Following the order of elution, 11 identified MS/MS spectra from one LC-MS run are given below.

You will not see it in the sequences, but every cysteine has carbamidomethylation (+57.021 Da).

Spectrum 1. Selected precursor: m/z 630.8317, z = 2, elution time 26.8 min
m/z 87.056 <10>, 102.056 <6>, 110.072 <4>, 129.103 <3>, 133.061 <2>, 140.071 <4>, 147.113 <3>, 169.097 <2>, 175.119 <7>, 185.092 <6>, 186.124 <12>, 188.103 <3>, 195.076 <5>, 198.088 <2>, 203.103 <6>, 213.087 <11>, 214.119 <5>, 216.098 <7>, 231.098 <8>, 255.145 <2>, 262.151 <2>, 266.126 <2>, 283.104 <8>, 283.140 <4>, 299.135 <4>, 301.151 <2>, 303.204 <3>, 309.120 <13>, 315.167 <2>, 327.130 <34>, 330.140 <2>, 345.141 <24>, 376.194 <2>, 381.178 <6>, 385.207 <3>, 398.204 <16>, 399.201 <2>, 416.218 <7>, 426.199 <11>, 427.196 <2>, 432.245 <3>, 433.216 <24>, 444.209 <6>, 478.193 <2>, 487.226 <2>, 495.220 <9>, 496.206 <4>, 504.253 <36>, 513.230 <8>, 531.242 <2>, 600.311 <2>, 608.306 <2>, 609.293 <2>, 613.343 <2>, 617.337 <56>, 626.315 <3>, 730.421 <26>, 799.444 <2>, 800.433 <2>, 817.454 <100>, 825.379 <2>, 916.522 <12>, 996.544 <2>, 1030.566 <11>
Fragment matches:
175.12  y1
262.15  y2
376.19  y3
433.22  y4
504.25  y5
617.34  y6
730.42  y7
817.45  y8
916.52  y9
1030.57  y10
231.10  b2
345.14  b3
444.21  b4
531.24  b5
487.23  y5-NH3
600.31  y6-NH3
799.44  y8-H2O
800.43  y8-NH3
213.09  b2-H2O
327.13  b3-H2O
426.20  b4-H2O
513.23  b5-H2O
626.32  b6-H2O
102.06  a1
203.10  a2
416.22  a4
186.12  NV-CO internal
188.10  TN-CO internal
198.09  TN-H2O internal
214.12  NV internal
216.10  TN internal
283.14  NVS-H2O internal
301.15  NVS internal
315.17  TNV internal
330.14  AGNS internal
87.06  imm. N
427.20  b4-H2O isotope
Ranked matches:
- ETNVSILAGNSR (confident)
Calculated mass: 1259.6470 Da
Backbone bonds with an ion: 10 of 11
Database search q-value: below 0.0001
Protein's organism: Photorhabdus laumondii
Order not fixed by the main ion series: E1-T2

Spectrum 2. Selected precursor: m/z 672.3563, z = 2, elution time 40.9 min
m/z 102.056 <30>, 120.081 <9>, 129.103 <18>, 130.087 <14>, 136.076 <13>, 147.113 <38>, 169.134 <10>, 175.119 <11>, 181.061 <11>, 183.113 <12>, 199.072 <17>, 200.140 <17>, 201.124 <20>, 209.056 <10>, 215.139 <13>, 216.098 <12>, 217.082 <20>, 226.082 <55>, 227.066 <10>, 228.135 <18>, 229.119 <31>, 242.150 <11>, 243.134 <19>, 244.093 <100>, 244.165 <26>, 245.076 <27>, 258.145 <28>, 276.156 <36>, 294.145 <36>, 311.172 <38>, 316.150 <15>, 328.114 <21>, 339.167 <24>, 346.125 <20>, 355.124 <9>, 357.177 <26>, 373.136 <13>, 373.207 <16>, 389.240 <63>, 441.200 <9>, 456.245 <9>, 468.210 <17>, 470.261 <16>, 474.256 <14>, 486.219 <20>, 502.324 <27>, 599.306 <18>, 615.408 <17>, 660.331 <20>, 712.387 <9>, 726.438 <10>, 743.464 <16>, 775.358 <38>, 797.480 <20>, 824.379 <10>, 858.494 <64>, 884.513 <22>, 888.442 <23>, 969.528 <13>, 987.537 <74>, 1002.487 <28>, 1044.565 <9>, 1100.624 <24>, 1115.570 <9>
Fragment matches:
147.11  y1
276.16  y2
389.24  y3
502.32  y4
615.41  y5
743.46  y6
858.49  y7
987.54  y8
1100.62  y9
244.09  b2
357.18  b3
486.22  b4
129.10  y1-H2O
130.09  y1-NH3
258.15  y2-H2O
726.44  y6-NH3
969.53  y8-H2O
226.08  b2-H2O
227.07  b2-NH3
339.17  b3-H2O
468.21  b4-H2O
824.38  b7-H2O
102.06  a1
216.10  a2
200.14  NI-CO internal
215.14  IE-CO internal
217.08  ED-CO internal
228.14  NI internal
242.15  QL internal
243.13  IE internal
245.08  ED internal
355.12  EDQ-H2O internal
373.14  EDQ internal
470.26  DQLI internal
Ranked matches:
- ENIEDQLIIEK (confident)
Calculated mass: 1342.6980 Da
Backbone bonds with an ion: 9 of 10
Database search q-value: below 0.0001
Protein's organism: Photorhabdus laumondii
Order not fixed by the main ion series: E1-N2
Probably co-isolated: LDINLDEEVQR, 2+, precursor 672.34. Ions: y1 175.12, b2 229.12, b4 456.25, y5 660.33, y6 775.36, y7 888.44, y8 1002.49, y9 1115.57

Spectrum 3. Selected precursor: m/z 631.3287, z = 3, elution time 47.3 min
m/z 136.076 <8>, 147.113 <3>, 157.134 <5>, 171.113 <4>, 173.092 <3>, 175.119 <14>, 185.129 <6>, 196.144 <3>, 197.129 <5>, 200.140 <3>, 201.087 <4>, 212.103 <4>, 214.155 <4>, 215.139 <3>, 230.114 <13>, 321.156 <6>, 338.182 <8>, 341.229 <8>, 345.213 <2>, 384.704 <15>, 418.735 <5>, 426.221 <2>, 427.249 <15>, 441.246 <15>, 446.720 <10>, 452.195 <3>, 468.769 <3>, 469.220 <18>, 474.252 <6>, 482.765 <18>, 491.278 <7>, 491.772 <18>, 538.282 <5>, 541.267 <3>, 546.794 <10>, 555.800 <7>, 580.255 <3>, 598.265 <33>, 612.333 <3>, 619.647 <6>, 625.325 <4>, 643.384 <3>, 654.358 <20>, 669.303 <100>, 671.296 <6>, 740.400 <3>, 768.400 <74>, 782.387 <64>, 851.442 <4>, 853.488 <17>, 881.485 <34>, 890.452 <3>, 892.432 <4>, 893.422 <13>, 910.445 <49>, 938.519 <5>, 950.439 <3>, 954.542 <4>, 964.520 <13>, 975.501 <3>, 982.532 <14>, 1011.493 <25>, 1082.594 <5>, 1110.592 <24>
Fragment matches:
175.12  y1
338.18  y2
469.22  y3
598.27  y4
669.30  y5
782.39  y6
910.45  y7
1011.49  y8
185.13  b2
341.23  b3
654.36  b6
768.40  b7
384.70  b7 2+
881.49  b8
441.25  b8 2+
982.53  b9
491.77  b9 2+
1110.59  b10
555.80  b10 2+
321.16  y2-NH3
452.20  y3-NH3
580.26  y4-H2O
892.43  y7-H2O
893.42  y7-NH3
446.72  y7-H2O 2+
964.52  b9-H2O
482.77  b9-H2O 2+
546.79  b10-H2O 2+
157.13  a2
740.40  a7
853.49  a8
954.54  a9
1082.59  a10
625.33  prec-H2O 3+
173.09  AE-CO internal
197.13  LT-H2O internal
201.09  AE internal
212.10  TQ-H2O internal
215.14  LT internal
230.11  TQ internal
541.27  PTDNL internal
136.08  imm. Y
Ranked matches:
- IARPTDNLTQIAEMYR (confident)
Calculated mass: 1890.9622 Da
Backbone bonds with an ion: 12 of 15
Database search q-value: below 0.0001
Protein's organism: Photorhabdus laumondii
Order not fixed by the main ion series: I1-A2, P4-D6

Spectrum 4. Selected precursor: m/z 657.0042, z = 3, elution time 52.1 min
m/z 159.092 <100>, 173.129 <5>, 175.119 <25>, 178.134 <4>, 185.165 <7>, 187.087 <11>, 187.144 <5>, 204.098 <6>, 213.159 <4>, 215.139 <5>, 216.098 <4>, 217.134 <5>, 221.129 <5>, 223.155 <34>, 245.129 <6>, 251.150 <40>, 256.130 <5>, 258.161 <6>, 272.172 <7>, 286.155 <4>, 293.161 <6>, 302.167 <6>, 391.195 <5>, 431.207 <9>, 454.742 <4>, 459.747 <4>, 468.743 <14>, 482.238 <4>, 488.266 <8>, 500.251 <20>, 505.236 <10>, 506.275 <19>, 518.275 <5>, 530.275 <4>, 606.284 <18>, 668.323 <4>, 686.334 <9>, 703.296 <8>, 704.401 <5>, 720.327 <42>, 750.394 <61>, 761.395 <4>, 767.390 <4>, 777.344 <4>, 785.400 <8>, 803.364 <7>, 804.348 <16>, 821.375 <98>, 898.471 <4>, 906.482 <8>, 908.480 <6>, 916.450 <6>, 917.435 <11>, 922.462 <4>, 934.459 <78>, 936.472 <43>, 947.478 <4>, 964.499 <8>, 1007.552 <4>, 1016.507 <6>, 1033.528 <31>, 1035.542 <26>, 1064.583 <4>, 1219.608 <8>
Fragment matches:
175.12  y1
391.20  y3
505.24  y4
606.28  y5
720.33  y6
821.38  y7
934.46  y8
1033.53  y9
1219.61  y10
251.15  b2
506.28  b5
302.17  b6 2+
750.39  b7
936.47  b8
468.74  b8 2+
1035.54  b9
518.28  b9 2+
703.30  y6-NH3
803.36  y7-H2O
804.35  y7-NH3
917.44  y8-NH3
1016.51  y9-NH3
488.27  b5-H2O
293.16  b6-H2O 2+
223.16  a2
908.48  a8
1007.55  a9
185.17  VI-CO internal
187.14  IT-CO internal
213.16  VI internal
215.14  IT internal
216.10  TN internal
217.13  PF-CO internal
245.13  PF internal
256.13  PGT internal
258.16  WV-CO internal
286.16  WV internal
431.21  PFW internal
500.25  PGTPF internal
530.28  PFWV internal
686.33  PGTPFW internal
159.09  imm. W
Ranked matches:
- HIPGTPFWVITNTNTDR (confident)
Calculated mass: 1967.9854 Da
Backbone bonds with an ion: 12 of 16
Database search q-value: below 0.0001
Protein's organism: Photorhabdus laumondii
Order not fixed by the main ion series: H1-I2, P3-T5, T15-D16

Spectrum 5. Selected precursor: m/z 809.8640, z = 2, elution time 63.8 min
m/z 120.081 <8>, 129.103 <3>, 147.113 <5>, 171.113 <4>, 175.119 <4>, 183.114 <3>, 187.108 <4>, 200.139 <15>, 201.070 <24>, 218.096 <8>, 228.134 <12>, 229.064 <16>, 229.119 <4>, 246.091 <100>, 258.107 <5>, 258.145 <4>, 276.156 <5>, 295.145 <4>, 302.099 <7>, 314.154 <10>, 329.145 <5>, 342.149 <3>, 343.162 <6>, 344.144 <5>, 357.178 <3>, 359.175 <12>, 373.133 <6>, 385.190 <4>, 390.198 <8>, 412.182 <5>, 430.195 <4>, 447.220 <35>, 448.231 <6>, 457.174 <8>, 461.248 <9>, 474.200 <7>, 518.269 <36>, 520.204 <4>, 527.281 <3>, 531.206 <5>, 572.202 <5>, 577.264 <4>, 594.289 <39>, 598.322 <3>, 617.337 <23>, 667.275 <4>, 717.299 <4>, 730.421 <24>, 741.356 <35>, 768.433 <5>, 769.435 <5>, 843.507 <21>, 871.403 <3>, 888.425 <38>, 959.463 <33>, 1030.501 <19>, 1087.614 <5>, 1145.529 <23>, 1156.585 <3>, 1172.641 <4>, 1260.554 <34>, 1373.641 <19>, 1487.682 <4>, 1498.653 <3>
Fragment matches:
147.11  y1
276.16  y2
390.20  y3
447.22  y4
594.29  y5
741.36  y6
888.43  y7
959.46  y8
1030.50  y9
1145.53  y10
1260.55  y11
1373.64  y12
1487.68  y13
246.09  b2
359.18  b3
474.20  b4
129.10  y1-H2O
258.15  y2-H2O
430.20  y4-NH3
577.26  y5-NH3
871.40  y7-NH3
229.06  b2-NH3
342.15  b3-NH3
457.17  b4-NH3
572.20  b5-NH3
218.10  a2
200.14  NL-CO internal
228.13  NL internal
229.12  LD internal
258.11  DAA internal
295.15  FF internal
302.10  DDA internal
343.16  NLD internal
344.14  LDD internal
373.13  DDAA internal
120.08  imm. F
448.23  y4 isotope
Ranked matches:
- MNLDDAAFFFGNEK (confident)
Calculated mass: 1617.7133 Da
Backbone bonds with an ion: 13 of 13
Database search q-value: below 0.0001
Protein's organism: Photorhabdus laumondii
Order not fixed by the main ion series: none
Probably co-isolated: VALQDAGLSVSDVNDVILVGGQTR, 3+, precursor 809.44. Ions: b2 171.11, y1 175.12, y4 461.25, y5 518.27, b5 527.28, b6 598.32, y6 617.34, y7 730.42, b8 768.43, y8 843.51, b12 1156.59

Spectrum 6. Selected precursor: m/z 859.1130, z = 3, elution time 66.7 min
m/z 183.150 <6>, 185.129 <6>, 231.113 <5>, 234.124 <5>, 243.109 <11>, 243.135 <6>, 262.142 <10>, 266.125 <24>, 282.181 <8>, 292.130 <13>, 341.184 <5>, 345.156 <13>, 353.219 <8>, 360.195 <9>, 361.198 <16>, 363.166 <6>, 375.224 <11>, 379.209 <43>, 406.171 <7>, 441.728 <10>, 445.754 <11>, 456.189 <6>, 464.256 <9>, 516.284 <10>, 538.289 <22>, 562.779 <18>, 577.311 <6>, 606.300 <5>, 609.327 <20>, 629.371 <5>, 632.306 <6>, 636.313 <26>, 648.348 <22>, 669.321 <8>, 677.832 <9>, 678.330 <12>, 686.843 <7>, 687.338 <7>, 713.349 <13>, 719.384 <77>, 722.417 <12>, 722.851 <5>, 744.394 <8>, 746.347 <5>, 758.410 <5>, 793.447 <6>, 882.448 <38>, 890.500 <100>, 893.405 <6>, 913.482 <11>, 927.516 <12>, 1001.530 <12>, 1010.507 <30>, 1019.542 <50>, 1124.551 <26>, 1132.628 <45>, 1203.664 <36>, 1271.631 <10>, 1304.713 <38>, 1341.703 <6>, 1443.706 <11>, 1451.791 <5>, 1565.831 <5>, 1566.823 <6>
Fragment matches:
262.14  y2
375.22  y3
538.29  y4
609.33  y5
722.42  y6
793.45  y7
890.50  y8
445.75  y8 2+
1019.54  y9
1132.63  y10
1203.66  y11
1304.71  y12
1451.79  y13
1565.83  y14
266.13  b2
379.21  b3
577.31  b5
648.35  b6
719.38  b7
360.20  b7 2+
882.45  b8
441.73  b8 2+
1010.51  b9
1124.55  b10
562.78  b10 2+
636.31  b11 2+
686.84  b12 2+
1443.71  b13
1001.53  y9-H2O
361.20  b3-H2O
677.83  b12-H2O 2+
678.33  b12-NH3 2+
713.35  b13-H2O 2+
185.13  AI internal
243.11  QN internal
243.14  IE internal
282.18  PAL internal
292.13  YQ internal
341.18  PTAA internal
353.22  PALA internal
363.17  AYQ internal
406.17  YQN internal
516.28  PALAY internal
629.37  PALAYL internal
632.31  PTAAYQ internal
687.34  b12 2+ isotope
1566.82  y14 isotope
Ranked matches:
- HQIPTAAYQNFTAIEPALAYLDK (confident)
Calculated mass: 2574.3118 Da
Backbone bonds with an ion: 19 of 22
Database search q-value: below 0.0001
Protein's organism: Photorhabdus laumondii
Order not fixed by the main ion series: H1-Q2, P4-T5, D22-K23

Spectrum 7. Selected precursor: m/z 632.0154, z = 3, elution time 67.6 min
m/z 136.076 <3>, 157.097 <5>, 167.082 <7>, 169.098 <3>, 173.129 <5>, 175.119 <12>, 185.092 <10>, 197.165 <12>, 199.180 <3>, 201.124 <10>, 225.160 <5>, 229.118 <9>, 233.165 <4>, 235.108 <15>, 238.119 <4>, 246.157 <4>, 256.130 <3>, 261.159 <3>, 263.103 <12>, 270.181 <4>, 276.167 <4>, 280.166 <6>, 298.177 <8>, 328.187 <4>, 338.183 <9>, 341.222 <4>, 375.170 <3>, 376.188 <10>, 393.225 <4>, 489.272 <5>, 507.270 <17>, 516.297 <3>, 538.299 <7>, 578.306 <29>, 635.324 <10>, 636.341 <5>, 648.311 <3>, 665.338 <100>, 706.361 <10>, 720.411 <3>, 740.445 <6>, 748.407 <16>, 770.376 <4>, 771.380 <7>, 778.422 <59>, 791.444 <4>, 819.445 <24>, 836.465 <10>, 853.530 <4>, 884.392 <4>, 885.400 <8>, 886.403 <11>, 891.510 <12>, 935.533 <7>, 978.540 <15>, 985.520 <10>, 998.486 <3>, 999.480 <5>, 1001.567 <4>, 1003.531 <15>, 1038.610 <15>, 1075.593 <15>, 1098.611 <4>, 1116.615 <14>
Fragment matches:
175.12  y1
246.16  y2
393.23  y3
507.27  y4
578.31  y5
665.34  y6
778.42  y7
891.51  y8
978.54  y9
1075.59  y10
538.30  y10 2+
375.17  b3
635.32  b5
748.41  b6
819.45  b7
1003.53  b9
1116.62  b10
648.31  y6-NH3
985.52  b9-H2O
1098.61  b10-H2O
720.41  a6
791.44  a7
157.10  PS-CO internal
167.08  PS-H2O internal
169.10  AP internal
173.13  SI-CO internal
185.09  PS internal
201.12  SI internal
233.17  FL-CO internal
235.11  DF-CO internal
238.12  APS-H2O internal
256.13  APS internal
261.16  FL internal
263.10  DF internal
280.17  PSI-H2O internal
298.18  PSI internal
376.19  DFL internal
489.27  DFLI internal
Ranked matches:
- MKDFLIAPSILSANFAR (confident)
Calculated mass: 1893.0182 Da
Backbone bonds with an ion: 13 of 16
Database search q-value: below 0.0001
Protein's organism: Photorhabdus laumondii
Order not fixed by the main ion series: M1-D3, F4-L5

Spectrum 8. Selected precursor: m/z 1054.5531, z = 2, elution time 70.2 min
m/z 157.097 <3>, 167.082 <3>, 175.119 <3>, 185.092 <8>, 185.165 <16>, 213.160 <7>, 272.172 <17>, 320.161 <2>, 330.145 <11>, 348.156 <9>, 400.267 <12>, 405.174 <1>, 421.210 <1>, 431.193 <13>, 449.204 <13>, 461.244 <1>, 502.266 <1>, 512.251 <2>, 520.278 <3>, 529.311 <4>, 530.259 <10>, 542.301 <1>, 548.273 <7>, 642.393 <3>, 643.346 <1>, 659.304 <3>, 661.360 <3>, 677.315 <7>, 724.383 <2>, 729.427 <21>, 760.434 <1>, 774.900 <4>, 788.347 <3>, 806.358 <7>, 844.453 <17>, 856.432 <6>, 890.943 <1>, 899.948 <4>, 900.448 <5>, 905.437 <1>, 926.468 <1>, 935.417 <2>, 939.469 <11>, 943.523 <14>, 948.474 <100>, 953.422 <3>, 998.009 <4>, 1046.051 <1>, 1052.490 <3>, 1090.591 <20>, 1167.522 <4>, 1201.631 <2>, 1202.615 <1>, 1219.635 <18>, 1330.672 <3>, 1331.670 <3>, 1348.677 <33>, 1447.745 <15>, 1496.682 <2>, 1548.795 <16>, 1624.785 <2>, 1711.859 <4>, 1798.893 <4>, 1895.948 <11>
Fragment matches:
175.12  y1
272.17  y2
400.27  y3
529.31  y4
642.39  y5
729.43  y6
844.45  y7
943.52  y8
1090.59  y9
1219.64  y10
1348.68  y11
1447.75  y12
724.38  y12 2+
1548.80  y13
774.90  y13 2+
1711.86  y14
856.43  y14 2+
1798.89  y15
899.95  y15 2+
1895.95  y16
948.47  y16 2+
998.01  y17 2+
213.16  b2
661.36  b6
1201.63  y10-H2O
1202.62  y10-NH3
1330.67  y11-H2O
890.94  y15-H2O 2+
939.47  y16-H2O 2+
542.30  b5-H2O
643.35  b6-H2O
185.17  a2
157.10  PS-CO internal
167.08  PS-H2O internal
185.09  PS internal
330.15  PSY-H2O internal
348.16  PSY internal
449.20  PSYT internal
548.27  PSYTV internal
677.32  PSYTVE internal
900.45  y15 2+ isotope
1331.67  y11-H2O isotope
Ranked matches:
- LVPSYTVEEFVDSLEKPR (confident)
Calculated mass: 2107.0837 Da
Backbone bonds with an ion: 17 of 17
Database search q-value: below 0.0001
Protein's organism: Photorhabdus laumondii
Order not fixed by the main ion series: none

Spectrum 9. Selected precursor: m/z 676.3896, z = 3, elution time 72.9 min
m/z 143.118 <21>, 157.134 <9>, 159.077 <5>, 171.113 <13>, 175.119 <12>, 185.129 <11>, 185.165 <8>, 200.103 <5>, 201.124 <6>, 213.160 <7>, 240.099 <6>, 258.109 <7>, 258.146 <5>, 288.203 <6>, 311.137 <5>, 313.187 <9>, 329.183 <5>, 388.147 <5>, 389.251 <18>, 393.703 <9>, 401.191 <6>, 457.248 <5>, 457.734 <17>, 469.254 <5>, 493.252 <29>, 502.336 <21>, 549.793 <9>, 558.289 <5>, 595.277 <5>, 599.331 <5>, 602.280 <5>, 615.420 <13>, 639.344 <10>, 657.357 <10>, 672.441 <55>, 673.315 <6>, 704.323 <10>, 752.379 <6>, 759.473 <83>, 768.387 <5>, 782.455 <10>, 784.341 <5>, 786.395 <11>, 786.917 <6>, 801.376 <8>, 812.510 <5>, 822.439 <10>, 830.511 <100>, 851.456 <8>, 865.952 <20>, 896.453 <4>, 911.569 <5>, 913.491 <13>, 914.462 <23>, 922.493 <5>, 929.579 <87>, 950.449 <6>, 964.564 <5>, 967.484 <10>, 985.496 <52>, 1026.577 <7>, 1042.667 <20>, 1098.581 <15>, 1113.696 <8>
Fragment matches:
175.12  y1
288.20  y2
389.25  y3
502.34  y4
615.42  y5
672.44  y6
759.47  y7
830.51  y8
929.58  y9
1042.67  y10
1113.70  y11
185.13  b2
313.19  b3
558.29  b6
657.36  b7
786.40  b8
914.46  b9
985.50  b10
1098.58  b11
911.57  y9-H2O
639.34  b7-H2O
768.39  b8-H2O
896.45  b9-H2O
967.48  b10-H2O
157.13  a2
159.08  AS internal
185.17  IV-CO internal
200.10  AQ internal
201.12  TV internal
213.16  IV internal
240.10  EQ-H2O internal
258.11  EQ internal
258.15  VAS internal
329.18  ASGL internal
Ranked matches:
- LAQGSTVEQAIVASGLLTLR (confident)
Calculated mass: 2026.1423 Da
Backbone bonds with an ion: 16 of 19
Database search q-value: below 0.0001
Protein's organism: Photorhabdus laumondii
Order not fixed by the main ion series: L1-A2, G4-T6
Probably co-isolated: GIPTGIHEEEGVSAAEVIMTVLHAGGK, 4+, precursor 676.35. Ions: b2 171.11, y5 469.25, y8 782.46, y9 913.49, y10 1026.58

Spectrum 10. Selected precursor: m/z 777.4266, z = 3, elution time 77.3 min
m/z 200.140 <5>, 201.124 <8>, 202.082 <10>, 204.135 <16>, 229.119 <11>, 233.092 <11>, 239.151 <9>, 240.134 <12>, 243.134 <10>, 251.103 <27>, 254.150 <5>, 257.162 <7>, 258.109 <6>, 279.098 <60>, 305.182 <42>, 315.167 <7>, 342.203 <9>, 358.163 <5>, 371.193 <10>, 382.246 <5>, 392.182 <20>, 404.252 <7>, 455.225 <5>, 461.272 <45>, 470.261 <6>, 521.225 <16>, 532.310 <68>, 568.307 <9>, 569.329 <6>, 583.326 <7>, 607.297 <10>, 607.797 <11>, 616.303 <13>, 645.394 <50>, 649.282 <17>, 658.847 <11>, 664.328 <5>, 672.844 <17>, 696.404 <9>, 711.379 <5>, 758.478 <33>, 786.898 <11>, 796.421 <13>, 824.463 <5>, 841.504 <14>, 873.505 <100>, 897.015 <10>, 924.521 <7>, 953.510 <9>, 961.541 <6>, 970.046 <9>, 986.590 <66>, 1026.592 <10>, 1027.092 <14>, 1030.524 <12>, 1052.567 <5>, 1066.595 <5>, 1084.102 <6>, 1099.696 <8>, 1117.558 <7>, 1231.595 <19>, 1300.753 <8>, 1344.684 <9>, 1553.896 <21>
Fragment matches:
204.14  y2
305.18  y3
404.25  y4
461.27  y5
532.31  y6
645.39  y7
758.48  y8
873.51  y9
986.59  y10
1300.75  y13
1553.90  y16
841.50  y17 2+
970.05  y19 2+
1026.59  y20 2+
1084.10  y21 2+
279.10  b2
392.18  b3
521.23  b4
649.28  b5
1030.52  b9
1117.56  b10
1231.60  b11
616.30  b11 2+
1344.68  b12
672.84  b12 2+
786.90  b14 2+
897.02  y18-NH3 2+
961.54  y19-NH3 2+
607.30  b11-H2O 2+
664.33  b12-NH3 2+
251.10  a2
201.12  VT internal
202.08  SN internal
229.12  DL internal
243.13  LE internal
254.15  PGV internal
257.16  QK internal
258.11  EQ internal
315.17  SNL internal
342.20  LLD internal
358.16  DLE internal
371.19  LEQ internal
382.25  KPGV internal
455.23  PGVSN internal
568.31  PGVSNL internal
607.80  b11-H2O 2+ isotope
1027.09  y20 2+ isotope
Ranked matches:
- YDLEQKPGVSNLLDLLAGVTGK (confident)
Calculated mass: 2329.2529 Da
Backbone bonds with an ion: 18 of 21
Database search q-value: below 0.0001
Protein's organism: Photorhabdus laumondii
Order not fixed by the main ion series: P7-V9, G21-K22

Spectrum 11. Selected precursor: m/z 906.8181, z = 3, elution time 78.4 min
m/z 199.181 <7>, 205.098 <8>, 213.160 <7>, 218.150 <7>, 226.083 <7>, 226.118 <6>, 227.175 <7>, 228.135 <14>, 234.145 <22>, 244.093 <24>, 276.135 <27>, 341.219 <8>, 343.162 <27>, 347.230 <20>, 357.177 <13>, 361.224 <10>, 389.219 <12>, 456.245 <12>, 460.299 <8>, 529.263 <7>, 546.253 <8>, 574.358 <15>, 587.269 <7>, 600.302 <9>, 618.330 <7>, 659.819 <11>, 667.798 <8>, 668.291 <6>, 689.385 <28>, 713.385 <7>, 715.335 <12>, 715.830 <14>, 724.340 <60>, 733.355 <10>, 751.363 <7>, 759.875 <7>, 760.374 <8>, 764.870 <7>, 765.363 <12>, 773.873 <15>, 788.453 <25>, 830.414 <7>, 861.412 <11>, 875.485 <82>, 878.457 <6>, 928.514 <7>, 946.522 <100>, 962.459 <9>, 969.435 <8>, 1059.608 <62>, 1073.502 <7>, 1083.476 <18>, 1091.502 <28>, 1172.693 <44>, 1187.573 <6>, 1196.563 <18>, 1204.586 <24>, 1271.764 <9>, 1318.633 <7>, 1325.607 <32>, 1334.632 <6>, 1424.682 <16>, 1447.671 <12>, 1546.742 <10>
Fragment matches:
234.15  y2
347.23  y3
574.36  y5
689.39  y6
788.45  y7
875.49  y8
946.52  y9
1059.61  y10
1172.69  y11
1271.76  y12
228.14  b2
343.16  b3
618.33  b5
733.36  b6
861.41  b7
962.46  b8
1091.50  b9
546.25  b9 2+
1204.59  b10
1318.63  b11
659.82  b11 2+
1447.67  b12
724.34  b12 2+
1546.74  b13
773.87  b13 2+
830.41  b14 2+
928.51  y9-H2O
715.83  b12-NH3 2+
764.87  b13-H2O 2+
765.36  b13-NH3 2+
199.18  LL-CO internal
213.16  VL internal
227.18  LL internal
244.09  DQ internal
341.22  NIL internal
357.18  EIN internal
456.25  INEV internal
Ranked matches:
- INDKFDQTEINEVLLASVDNILSK (probable)
Calculated mass: 2717.4123 Da
Backbone bonds with an ion: 19 of 23
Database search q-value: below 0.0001
Protein's organism: Photorhabdus laumondii
Order not fixed by the main ion series: I1-N2, K4-F5, N20-I21, S23-K24
Probably co-isolated: FGALVELNCETDFVAK, 2+, precursor 906.94. Ions: b2 205.10, y2 218.15, b3 276.14, b4 389.22, y8 969.44, y9 1083.48, y10 1196.56, y11 1325.61, y12 1424.68

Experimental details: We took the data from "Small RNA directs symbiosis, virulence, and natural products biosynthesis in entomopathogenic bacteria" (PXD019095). The origin of the sample is Photorhabdus laumondii. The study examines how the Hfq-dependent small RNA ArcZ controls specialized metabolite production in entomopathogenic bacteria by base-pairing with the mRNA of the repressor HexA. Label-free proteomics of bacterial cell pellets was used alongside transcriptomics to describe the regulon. Proteolytic enzyme: trypsin. The instrument was Q Exactive.